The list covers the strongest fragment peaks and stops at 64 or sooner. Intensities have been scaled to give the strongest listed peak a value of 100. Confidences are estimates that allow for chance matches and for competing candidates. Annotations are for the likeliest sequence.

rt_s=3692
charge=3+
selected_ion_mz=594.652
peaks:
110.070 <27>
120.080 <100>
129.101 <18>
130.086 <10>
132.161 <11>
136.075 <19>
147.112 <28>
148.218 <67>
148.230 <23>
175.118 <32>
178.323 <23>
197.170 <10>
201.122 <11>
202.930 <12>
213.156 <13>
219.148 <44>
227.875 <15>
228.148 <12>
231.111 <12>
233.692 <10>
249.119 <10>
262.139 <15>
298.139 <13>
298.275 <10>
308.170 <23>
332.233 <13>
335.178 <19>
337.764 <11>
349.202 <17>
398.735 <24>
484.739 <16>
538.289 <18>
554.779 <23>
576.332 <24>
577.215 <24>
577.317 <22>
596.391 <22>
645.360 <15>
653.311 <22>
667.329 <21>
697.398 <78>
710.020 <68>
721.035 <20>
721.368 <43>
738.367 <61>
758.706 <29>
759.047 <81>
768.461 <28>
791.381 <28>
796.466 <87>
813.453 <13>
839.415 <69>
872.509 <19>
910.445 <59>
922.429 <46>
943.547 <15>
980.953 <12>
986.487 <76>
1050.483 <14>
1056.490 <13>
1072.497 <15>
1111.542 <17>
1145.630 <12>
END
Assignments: imm. F = 120.080 | y_1-H2O+ = 129.101 | y_1-NH3+ = 130.086 | imm. Y = 136.075 | y_1+ = 147.112 | b_2+ = 228.148 | y_2+ = 262.139 | b_3-NH3+ = 308.170 | b_7++ = 349.202 | b_8++ = 398.735 | y_8-H2O++ = 484.739 | y_4+ = 538.289 | y_5+ = 667.329 | b_7+ = 697.398 | y_6+ = 738.367 | b_8+ = 796.466 | y_7+ = 839.415 | b_9+ = 943.547 | y_8+ = 986.487
Proposed peptides:
  ARPITTGVFTAEYLDK [99%]
Modifications: none; Intensity explained: 40%; Bond coverage: 9 of 15; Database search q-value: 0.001; Neutral mass: 1780.934 Da

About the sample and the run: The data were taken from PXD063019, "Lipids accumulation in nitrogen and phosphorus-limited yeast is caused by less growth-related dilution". Organisms in this study: Yarrowia lipolytica and Rhodotorula toruloides. Recorded for this sample: strain: IFO0880; material: cells; method: label-free data-dependent acquisition, Orbitrap Fusion Lumos. Proteolysis: trypsin. Precursors were fragmented using HCD.